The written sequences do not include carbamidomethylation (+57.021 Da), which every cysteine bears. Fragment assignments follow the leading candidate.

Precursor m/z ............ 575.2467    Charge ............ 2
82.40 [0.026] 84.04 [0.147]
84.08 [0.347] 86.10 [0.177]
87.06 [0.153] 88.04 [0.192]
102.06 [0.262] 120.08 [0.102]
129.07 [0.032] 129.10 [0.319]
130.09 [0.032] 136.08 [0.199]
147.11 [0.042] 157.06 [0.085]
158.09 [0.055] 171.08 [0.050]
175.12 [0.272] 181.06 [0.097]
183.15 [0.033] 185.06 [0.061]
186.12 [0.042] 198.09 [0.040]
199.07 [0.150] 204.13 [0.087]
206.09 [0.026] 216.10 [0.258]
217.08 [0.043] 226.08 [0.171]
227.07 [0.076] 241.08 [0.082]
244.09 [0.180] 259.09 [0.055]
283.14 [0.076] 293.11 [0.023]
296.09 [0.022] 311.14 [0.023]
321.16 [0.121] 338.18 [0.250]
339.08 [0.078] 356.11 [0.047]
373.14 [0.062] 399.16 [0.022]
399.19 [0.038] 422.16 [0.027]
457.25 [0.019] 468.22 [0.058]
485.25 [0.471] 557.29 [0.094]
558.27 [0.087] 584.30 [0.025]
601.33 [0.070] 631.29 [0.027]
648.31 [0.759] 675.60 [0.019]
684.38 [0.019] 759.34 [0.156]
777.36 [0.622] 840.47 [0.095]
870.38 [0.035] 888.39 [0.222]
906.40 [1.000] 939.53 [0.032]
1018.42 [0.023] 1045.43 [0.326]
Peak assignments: imm. E-18 = 84.04, a1 = 87.06, imm. E = 102.06, imm. F = 120.08, imm. Y = 136.08, y1-17 = 158.09, y1 = 175.12, a2 = 216.10, b2-18 = 226.08, b2-17 = 227.07, internal EE-18 = 241.08, b2 = 244.09, internal EE = 259.09, internal YF-28 = 283.14, internal EY = 293.11, internal YF = 311.14, y2-17 = 321.16, y2 = 338.18, b3-17 = 356.11, b3 = 373.14, internal EEY = 422.16, y3-17 = 468.22, y3 = 485.25, y4-17 = 631.29, y4 = 648.31, y5-18 = 759.34, y5 = 777.36, y6-18 = 888.39, y6 = 906.40, y7-17 = 1018.42
Proposed peptides:
#1 NEEEYFYR - very strong
Chemical formula: C52H68N12O18 | Mass error: +1.2 ppm | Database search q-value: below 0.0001 | Taxon: Schistosoma mansoni | Observed mass: 1148.479 Da

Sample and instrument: Source species: Schistosoma mansoni. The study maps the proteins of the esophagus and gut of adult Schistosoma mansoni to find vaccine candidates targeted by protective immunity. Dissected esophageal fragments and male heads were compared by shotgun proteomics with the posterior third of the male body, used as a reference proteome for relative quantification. Experimental condition: material: esophageal fragment; time: adult, 45 days after mouse infection. The proteins underwent trypsin digestion.